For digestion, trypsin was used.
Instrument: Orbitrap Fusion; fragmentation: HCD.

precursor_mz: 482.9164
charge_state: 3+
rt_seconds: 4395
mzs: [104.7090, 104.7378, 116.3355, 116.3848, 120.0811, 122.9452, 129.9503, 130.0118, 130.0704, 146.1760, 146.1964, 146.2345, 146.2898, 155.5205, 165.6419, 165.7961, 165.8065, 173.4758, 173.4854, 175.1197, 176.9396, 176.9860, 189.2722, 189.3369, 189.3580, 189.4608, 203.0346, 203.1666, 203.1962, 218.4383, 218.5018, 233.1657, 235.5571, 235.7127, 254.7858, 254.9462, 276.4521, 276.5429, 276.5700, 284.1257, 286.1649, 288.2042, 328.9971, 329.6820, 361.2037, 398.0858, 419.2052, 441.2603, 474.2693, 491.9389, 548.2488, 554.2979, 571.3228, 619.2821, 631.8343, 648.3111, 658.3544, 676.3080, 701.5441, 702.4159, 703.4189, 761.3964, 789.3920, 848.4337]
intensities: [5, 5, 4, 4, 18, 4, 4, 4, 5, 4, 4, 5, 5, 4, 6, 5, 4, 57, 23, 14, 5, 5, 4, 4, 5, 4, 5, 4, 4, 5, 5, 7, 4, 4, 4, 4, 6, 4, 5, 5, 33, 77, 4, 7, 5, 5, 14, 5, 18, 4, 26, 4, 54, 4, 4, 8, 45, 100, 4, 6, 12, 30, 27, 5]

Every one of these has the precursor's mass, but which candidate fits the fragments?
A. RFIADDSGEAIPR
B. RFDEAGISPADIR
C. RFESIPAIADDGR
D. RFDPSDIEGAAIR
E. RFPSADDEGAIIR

RFDEAGISPADIR (B).

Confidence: 99%
Fragment ions:
120.08	imm F
175.12	y1
284.13	internal PAD
286.16	y5++
288.20	y2
329.68	y6++
419.21	b3
474.27	y4
548.25	b4
554.30	y5-NH3
571.32	y5
619.28	b5
648.31	a6
658.35	y6
676.31	b6
761.40	a7
789.39	b7